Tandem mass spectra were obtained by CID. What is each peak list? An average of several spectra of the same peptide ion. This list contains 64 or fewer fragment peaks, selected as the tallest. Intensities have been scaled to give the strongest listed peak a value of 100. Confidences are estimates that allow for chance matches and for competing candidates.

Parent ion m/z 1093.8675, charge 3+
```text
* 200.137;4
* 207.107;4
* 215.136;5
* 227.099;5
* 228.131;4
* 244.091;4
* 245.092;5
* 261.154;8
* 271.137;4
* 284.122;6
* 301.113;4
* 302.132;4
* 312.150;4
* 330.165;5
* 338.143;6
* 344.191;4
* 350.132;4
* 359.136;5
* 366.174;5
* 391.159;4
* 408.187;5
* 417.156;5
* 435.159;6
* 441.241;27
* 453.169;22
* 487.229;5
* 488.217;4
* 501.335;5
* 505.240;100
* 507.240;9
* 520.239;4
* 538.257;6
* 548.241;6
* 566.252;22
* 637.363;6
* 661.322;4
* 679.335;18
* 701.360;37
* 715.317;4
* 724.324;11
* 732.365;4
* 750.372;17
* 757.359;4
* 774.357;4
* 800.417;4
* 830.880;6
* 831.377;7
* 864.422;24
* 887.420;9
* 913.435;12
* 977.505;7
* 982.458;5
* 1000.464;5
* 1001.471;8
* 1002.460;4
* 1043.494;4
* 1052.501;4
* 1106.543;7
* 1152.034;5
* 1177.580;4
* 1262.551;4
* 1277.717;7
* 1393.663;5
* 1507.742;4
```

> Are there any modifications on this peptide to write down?
Yes, the following: oxidation on M27.

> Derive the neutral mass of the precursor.
Multiplying (m/z − 1.00728) by 3 gives a neutral mass of 3278.581 Da.

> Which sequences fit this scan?
EAHDIIAYSFDQGVNILDTAEIYPVPM(ox)NK (confidence 99%)

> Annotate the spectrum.
200.14: internal NI-CO, 228.13: internal NI, 244.09: internal DQ, 245.09: internal PM(ox), 261.15: y2, 271.14: internal GVN, 284.12: internal TAE-H2O, 301.11: internal DQG, 302.13: internal TAE, 312.15: internal LDT-H2O, 330.17: internal LDT, 338.14: b3, 344.19: y3-CH4SO, 350.13: internal SFD, 359.14: internal PM(ox)N, 366.17: internal HDI, 391.16: y3-NH3, 408.19: y3, 417.16: internal DTAE, 435.16: b4-H2O, 441.24: y4-CH4SO, 453.17: b4, 487.23: y4-H2O, 488.22: y4-NH3, 505.24: y4, 538.26: a5, 548.24: b5-H2O, 566.25: b5, 637.36: y6-CH4SO, 661.32: b6-H2O, 679.34: b6, 701.36: y6, 715.32: b13-H2O(2+), 724.32: b13(2+), 732.37: b7-H2O, 750.37: b7, 800.42: y7-CH4SO, 830.88: b15(2+), 831.38: b15(2+)+i, 864.42: y7, 887.42: b16(2+), 913.44: b8, 977.51: y8, 982.46: b9-H2O, 1000.46: b9, 1001.47: b18(2+), 1043.49: b19-NH3(2+), 1106.54: y9, 1152.03: b21(2+), 1177.58: y10, 1262.55: b11, 1393.66: y12

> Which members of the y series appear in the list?
y2, y3, y4, y6, y7, y8, y9, y10 and y12.

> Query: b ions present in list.
b3, b4, b5, b6, b7, b8, b9, b11, b13, b15, b16, b18 and b21.

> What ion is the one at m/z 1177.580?
Ion y10 is the peak at m/z 1177.580: the last 10 residues (AEIYPVPMNK), charge 1+.